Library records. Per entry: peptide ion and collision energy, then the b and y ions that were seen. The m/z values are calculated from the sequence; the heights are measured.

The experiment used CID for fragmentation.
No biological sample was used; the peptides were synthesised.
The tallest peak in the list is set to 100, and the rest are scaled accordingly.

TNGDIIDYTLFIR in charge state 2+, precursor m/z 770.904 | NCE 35
#1 [273.119,2] <b3>
#2 [288.203,8] <y2>
#3 [388.146,10] <b4>
#4 [435.271,29] <y3>
#5 [501.230,19] <b5>
#6 [520.792,2] <y8 2+>
#7 [548.355,28] <y4>
#8 [577.334,3] <y9 2+>
#9 [614.314,22] <b6>
#10 [634.848,2] <y10 2+>
#11 [649.403,52] <y5>
#12 [663.359,5] <y11 2+>
#13 [720.380,4] <y12 2+>
#14 [729.341,49] <b7>
#15 [812.466,93] <y6>
#16 [892.405,13] <b8>
#17 [927.493,100] <y7>
#18 [993.452,11] <b9>
#19 [1040.578,99] <y8>
#20 [1106.536,10] <b10>
#21 [1153.662,12] <y9>
#22 [1253.605,7] <b11>
#23 [1268.688,6] <y10>
#24 [1325.710,25] <y11>
#25 [1366.689,12] <b12>

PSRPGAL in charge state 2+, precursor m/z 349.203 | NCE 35
#1 [132.102,25] <y1>
#2 [185.092,13] <b2>
#3 [203.139,6] <y2>
#4 [248.137,2] <b5 2+>
#5 [260.160,2] <y3>
#6 [283.656,52] <b6 2+>
#7 [341.193,73] <b3>
#8 [357.213,42] <y4>
#9 [438.246,2] <b4>
#10 [495.267,9] <b5>
#11 [513.314,38] <y5>
#12 [566.305,67] <b6>
#13 [600.346,100] <y6>

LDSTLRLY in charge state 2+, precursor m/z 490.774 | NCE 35
#1 [182.081,21] <y1>
#2 [229.118,53] <b2>
#3 [295.165,24] <y2>
#4 [316.150,8] <b3>
#5 [343.695,2] <b6 2+>
#6 [376.719,3] <y6 2+>
#7 [400.237,11] <b7 2+>
#8 [417.198,5] <b4>
#9 [451.266,34] <y3>
#10 [530.282,7] <b5>
#11 [564.350,48] <y4>
#12 [665.398,18] <y5>
#13 [686.383,28] <b6>
#14 [752.430,100] <y6>
#15 [799.467,37] <b7>
#16 [867.457,12] <y7>

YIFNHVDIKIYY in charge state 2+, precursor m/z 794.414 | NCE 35
#1 [277.155,9] <b2>
#2 [345.145,22] <y2>
#3 [387.700,6] <b6 2+>
#4 [424.223,3] <b3>
#5 [457.255,3] <y7 2+>
#6 [458.229,3] <y3>
#7 [501.756,3] <b8 2+>
#8 [525.785,16] <y8 2+>
#9 [538.266,6] <b4>
#10 [565.803,22] <b9 2+>
#11 [582.806,16] <y9 2+>
#12 [586.324,22] <y4>
#13 [622.345,53] <b10 2+>
#14 [656.340,28] <y10 2+>
#15 [675.325,22] <b5>
#16 [699.408,28] <y5>
#17 [703.877,100] <b11 2+>
#18 [712.882,31] <y11 2+>
#19 [774.393,28] <b6>
#20 [814.435,3] <y6>
#21 [889.420,31] <b7>
#22 [913.503,9] <y7>
#23 [1002.504,44] <b8>
#24 [1050.562,6] <y8>
#25 [1130.599,22] <b9>
#26 [1243.683,19] <b10>
#27 [1311.673,6] <y10>
#28 [1406.747,3] <b11>

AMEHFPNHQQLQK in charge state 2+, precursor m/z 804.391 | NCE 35
#1 [275.171,1] <y2>
#2 [357.157,2] <b6 2+>
#3 [388.255,6] <y3>
#4 [391.219,1] <y6 2+>
#5 [414.179,3] <b7 2+>
#6 [469.186,13] <b4>
#7 [496.767,3] <y8 2+>
#8 [516.314,6] <y4>
#9 [546.738,2] <b9 2+>
#10 [570.301,5] <y9 2+>
#11 [610.767,8] <b10 2+>
#12 [616.255,55] <b5>
#13 [638.831,29] <y10 2+>
#14 [644.373,9] <y5>
#15 [667.309,20] <b11 2+>
#16 [703.352,8] <y11 2+>
#17 [713.308,8] <b6>
#18 [731.338,57] <b12 2+>
#19 [768.872,12] <y12 2+>
#20 [781.432,13] <y6>
#21 [827.350,3] <b7>
#22 [895.474,5] <y7>
#23 [964.409,11] <b8>
#24 [992.527,100] <y8>
#25 [1092.468,12] <b9>
#26 [1139.596,27] <y9>
#27 [1220.527,8] <b10>
#28 [1276.655,2] <y10>
#29 [1333.611,8] <b11>
#30 [1461.669,1] <b12>

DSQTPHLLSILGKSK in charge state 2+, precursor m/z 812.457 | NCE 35
#1 [234.145,2] <y2>
#2 [331.125,3] <b3>
#3 [362.240,2] <y3>
#4 [366.734,1] <y7 2+>
#5 [419.261,9] <y4>
#6 [432.173,12] <b4>
#7 [446.730,2] <b8 2+>
#8 [532.345,16] <y5>
#9 [548.348,13] <y10 2+>
#10 [596.874,29] <y11 2+>
#11 [603.330,2] <b11 2+>
#12 [645.429,5] <y6>
#13 [647.398,32] <y12 2+>
#14 [666.284,9] <b6>
#15 [695.888,2] <b13 2+>
#16 [711.427,7] <y13 2+>
#17 [732.461,23] <y7>
#18 [739.404,20] <b14 2+>
#19 [754.943,100] <y14 2+>
#20 [779.368,15] <b7>
#21 [845.545,23] <y8>
#22 [892.452,13] <b8>
#23 [958.630,15] <y9>
#24 [979.484,4] <b9>
#25 [1092.568,5] <b10>
#26 [1095.688,7] <y10>
#27 [1192.741,71] <y11>
#28 [1205.652,16] <b11>
#29 [1262.674,6] <b12>
#30 [1293.789,8] <y12>
#31 [1390.769,6] <b13>
#32 [1477.801,2] <b14>

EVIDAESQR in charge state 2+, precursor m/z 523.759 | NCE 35
#1 [175.119,7] <y1>
#2 [229.118,28] <b2>
#3 [295.648,14] <y5 2+>
#4 [303.178,12] <y2>
#5 [342.202,9] <b3>
#6 [353.162,5] <y6 2+>
#7 [390.210,83] <y3>
#8 [409.704,71] <y7 2+>
#9 [457.229,14] <b4>
#10 [459.238,5] <y8 2+>
#11 [519.252,24] <y4>
#12 [590.289,38] <y5>
#13 [657.309,11] <b6>
#14 [705.316,100] <y6>
#15 [818.400,57] <y7>
#16 [872.400,8] <b8>

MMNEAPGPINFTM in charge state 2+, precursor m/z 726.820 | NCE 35
#1 [251.106,2] <y2>
#2 [263.088,1] <b2>
#3 [377.131,2] <b3>
#4 [506.174,17] <b4>
#5 [512.217,5] <y4>
#6 [577.211,53] <b5>
#7 [625.301,2] <y5>
#8 [674.264,3] <b6>
#9 [779.376,3] <y7>
#10 [876.428,100] <y8>
#11 [941.422,11] <b9>
#12 [947.466,25] <y9>
#13 [1055.465,3] <b10>
#14 [1076.508,1] <y10>
#15 [1202.533,4] <b11>
#16 [1303.581,1] <b12>

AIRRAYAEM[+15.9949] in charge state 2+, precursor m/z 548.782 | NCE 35
#1 [166.053,3] <y1>
#2 [284.688,1] <b5 2+>
#3 [295.096,3] <y2>
#4 [341.230,3] <b3>
#5 [366.133,10] <y3>
#6 [401.738,12] <b7 2+>
#7 [456.721,4] <y7 2+>
#8 [466.259,100] <b8 2+>
#9 [497.331,7] <b4>
#10 [529.196,4] <y4>
#11 [568.368,2] <b5>
#12 [600.233,3] <y5>
#13 [731.431,1] <b6>
#14 [756.334,5] <y6>
#15 [931.511,3] <b8>

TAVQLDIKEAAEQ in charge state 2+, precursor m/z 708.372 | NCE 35
#1 [272.160,9] <b3>
#2 [276.119,13] <y2>
#3 [347.156,19] <y3>
#4 [400.219,16] <b4>
#5 [418.193,6] <y4>
#6 [499.779,3] <b9 2+>
#7 [513.303,34] <b5>
#8 [535.298,3] <b10 2+>
#9 [547.236,15] <y5>
#10 [570.817,10] <b11 2+>
#11 [572.796,24] <y10 2+>
#12 [622.330,59] <y11 2+>
#13 [628.330,28] <b6>
#14 [635.338,36] <b12 2+>
#15 [657.849,7] <y12 2+>
#16 [675.331,75] <y6>
#17 [741.414,59] <b7>
#18 [788.415,36] <y7>
#19 [869.509,11] <b8>
#20 [903.442,100] <y8>
#21 [998.552,22] <b9>
#22 [1016.526,60] <y9>
#23 [1069.589,69] <b10>
#24 [1140.626,80] <b11>
#25 [1144.584,25] <y10>
#26 [1243.653,3] <y11>
#27 [1269.668,92] <b12>

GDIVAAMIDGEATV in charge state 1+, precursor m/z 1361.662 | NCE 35
#1 [527.282,6] <b6>
#2 [658.323,13] <b7>
#3 [704.346,4] <y7>
#4 [771.407,23] <b8>
#5 [835.387,10] <y8>
#6 [886.434,13] <b9>
#7 [906.424,4] <y9>
#8 [943.455,7] <b10>
#9 [977.461,2] <y10>
#10 [1072.498,61] <b11>
#11 [1143.535,90] <b12>
#12 [1244.583,100] <b13>

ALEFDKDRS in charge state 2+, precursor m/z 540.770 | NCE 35
#1 [185.128,25] <b2>
#2 [253.140,13] <y4 2+>
#3 [262.151,25] <y2>
#4 [314.171,15] <b3>
#5 [377.178,18] <y3>
#6 [384.188,24] <y6 2+>
#7 [448.709,98] <y7 2+>
#8 [461.239,11] <b4>
#9 [488.248,48] <b8 2+>
#10 [505.273,100] <y4>
#11 [576.266,11] <b5>
#12 [620.300,43] <y5>
#13 [704.361,2] <b6>
#14 [767.368,83] <y6>
#15 [819.388,20] <b7>
#16 [896.411,54] <y7>